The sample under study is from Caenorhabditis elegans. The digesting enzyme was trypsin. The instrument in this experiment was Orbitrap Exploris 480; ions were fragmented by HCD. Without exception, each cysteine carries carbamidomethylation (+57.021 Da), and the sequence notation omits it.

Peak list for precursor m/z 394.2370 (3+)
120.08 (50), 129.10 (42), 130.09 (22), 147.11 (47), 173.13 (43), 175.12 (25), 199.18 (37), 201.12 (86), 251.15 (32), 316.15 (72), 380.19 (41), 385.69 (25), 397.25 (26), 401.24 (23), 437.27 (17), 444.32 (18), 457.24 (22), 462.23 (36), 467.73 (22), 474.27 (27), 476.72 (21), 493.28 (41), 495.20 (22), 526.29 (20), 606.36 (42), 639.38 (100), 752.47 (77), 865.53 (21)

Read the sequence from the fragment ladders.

The neutral mass calculated from the precursor m/z 394.2370 and charge 3+ is 1179.689 Da.

The y ladder begins at 19.018 (water plus a proton) and is read from the C-terminus:
y1 147.11: +128.09 = K
y3 397.25: +250.14 = maybe H + L/I; order not shown
y4 526.29: +129.04 = E
y5 639.38: +113.09 = L/I
y6 752.47: +113.09 = L/I
y7 865.53: +113.06 = L/I
MH+ - last y ion: 315.17 = a gap, left open

Take a proton (1.007) as the start and read the b series from the N-terminus:
b2 201.12: +200.11 = maybe L/I + S, or T + V; order not shown
b3 316.15: +115.03 = D

That gives [gap 200.11]DLLLE[gap 250.14]K; these steps do not settle the rest. Leu and Ile weigh the same, so both are written L.

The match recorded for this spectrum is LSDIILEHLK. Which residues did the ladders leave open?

LS accounts for the 200.11 gap (calc. 200.116).
HL accounts for the 250.14 gap (calc. 250.143).
Its calculated mass is 1179.686 Da, and the precursor gives 1179.689.

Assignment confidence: confident, 99%
Peak labels:
m/z 129.10: y1-H2O
m/z 130.09: y1-NH3
m/z 147.11: y1
m/z 173.13: a2
m/z 201.12: b2
m/z 251.15: int. HL
m/z 316.15: b3
m/z 380.19: int. LEH
m/z 397.25: y3
m/z 493.28: int. ILEH
m/z 526.29: y4
m/z 639.38: y5
m/z 752.47: y6
m/z 865.53: y7